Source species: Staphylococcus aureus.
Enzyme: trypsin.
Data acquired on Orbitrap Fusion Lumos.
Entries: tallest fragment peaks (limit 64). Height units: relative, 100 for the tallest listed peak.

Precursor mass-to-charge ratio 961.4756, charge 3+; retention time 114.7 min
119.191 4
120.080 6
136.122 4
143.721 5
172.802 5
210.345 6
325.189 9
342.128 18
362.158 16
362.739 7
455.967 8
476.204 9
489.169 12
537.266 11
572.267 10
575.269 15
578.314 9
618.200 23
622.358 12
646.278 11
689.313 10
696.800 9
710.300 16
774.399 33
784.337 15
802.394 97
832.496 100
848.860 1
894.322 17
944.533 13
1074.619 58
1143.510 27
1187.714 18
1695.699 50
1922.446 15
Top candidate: SHHNVGGLPEDM(+15.99)EFELIEPINTLFK, 90%
PTMs: oxidation on M12
Molecular formula: C129H196N32O41S
Error: +3.2 ppm
Explained intensity: 76%
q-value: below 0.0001
Protein: GMP synthase [glutamine-hydrolyzing] (guaA, P64296)
Position in protein: 345-369
Protein's organism: Staphylococcus aureus
Measured neutral mass: 2881.405 Da
Residues the ladder does not order: S1-H3, P9-D11, M12-E13, F14-E15, I17-E18, P19-I20, N21-K25
Peaks accounted for:
ion	m/z
y7	832.496
b8	802.394
y9	1074.619
b15	1695.699
a8	774.399
b11	1143.510
int PED	342.128
y10	1187.714
b13++	710.300
b3	362.158
b5	575.269
y5	622.358
int PEDM(+15.99)	489.169
b11++	572.267
b7	689.313
int PIN	325.189
b4	476.204
Imm-F	120.080